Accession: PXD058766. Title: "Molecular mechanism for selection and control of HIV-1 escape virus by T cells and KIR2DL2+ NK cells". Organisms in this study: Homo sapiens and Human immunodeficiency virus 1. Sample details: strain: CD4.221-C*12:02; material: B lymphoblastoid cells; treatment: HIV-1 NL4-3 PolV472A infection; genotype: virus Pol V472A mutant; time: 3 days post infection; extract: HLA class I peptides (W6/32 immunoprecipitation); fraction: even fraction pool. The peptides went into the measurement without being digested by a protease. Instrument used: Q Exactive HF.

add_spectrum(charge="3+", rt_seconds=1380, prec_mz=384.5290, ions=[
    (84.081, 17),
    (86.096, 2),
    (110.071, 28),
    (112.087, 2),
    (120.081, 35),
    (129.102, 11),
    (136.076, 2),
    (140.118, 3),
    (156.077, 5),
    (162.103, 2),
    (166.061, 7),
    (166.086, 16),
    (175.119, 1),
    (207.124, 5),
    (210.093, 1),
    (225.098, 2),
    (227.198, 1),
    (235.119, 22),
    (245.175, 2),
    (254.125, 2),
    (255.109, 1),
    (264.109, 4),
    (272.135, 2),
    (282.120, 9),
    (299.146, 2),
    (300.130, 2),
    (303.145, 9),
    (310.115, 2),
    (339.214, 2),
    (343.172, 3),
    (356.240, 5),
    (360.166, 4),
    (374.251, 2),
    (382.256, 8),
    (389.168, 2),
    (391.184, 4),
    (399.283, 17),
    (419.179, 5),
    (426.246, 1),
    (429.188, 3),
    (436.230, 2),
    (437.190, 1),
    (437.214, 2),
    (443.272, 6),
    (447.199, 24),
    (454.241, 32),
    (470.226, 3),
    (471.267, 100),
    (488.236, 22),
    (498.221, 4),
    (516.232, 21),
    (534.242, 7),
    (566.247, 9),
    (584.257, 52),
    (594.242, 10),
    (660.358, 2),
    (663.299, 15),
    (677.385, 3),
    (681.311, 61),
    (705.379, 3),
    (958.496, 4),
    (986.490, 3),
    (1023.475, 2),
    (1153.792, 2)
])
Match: KARDPHSGHF
How sure: 99%
Could also be: none
Mods: none
Chemical formula: C50H74N18O14
Calculated monoisotopic mass: 1150.5632 Da
Explained intensity: 79%
Source protein: Cyclin-dependent kinase 4 (CDK4, P11802)
Position in protein: 22-31
Species: Homo sapiens
Order not shown by the fragments: A2-R3
Ion assignments: y1 (166.086) | y2 (303.145) | y3 (360.166) | y4 (447.199) | y5 (584.257) | y6 (681.311) | y9 (1023.475) | b3 (356.240) | b4 (471.267) | b6 (705.379) | b9 (986.490) | y4-H2O (429.188) | y5-H2O (566.247) | y6-H2O (663.299) | b3-NH3 (339.214) | b4-NH3 (454.241) | a4 (443.272) | a6 (677.385) | a9 (958.496) | PH-CO internal (207.124) | HS internal (225.098) | PH internal (235.119) | HSG-H2O internal (264.109) | RD internal (272.135) | HSG internal (282.120) | ARD internal (343.172) | HSGH internal (419.179) | PHSGH internal (516.232) | imm K-NH3 (84.081) | imm H (110.071) | imm R-NH3 (112.087) | imm F (120.081)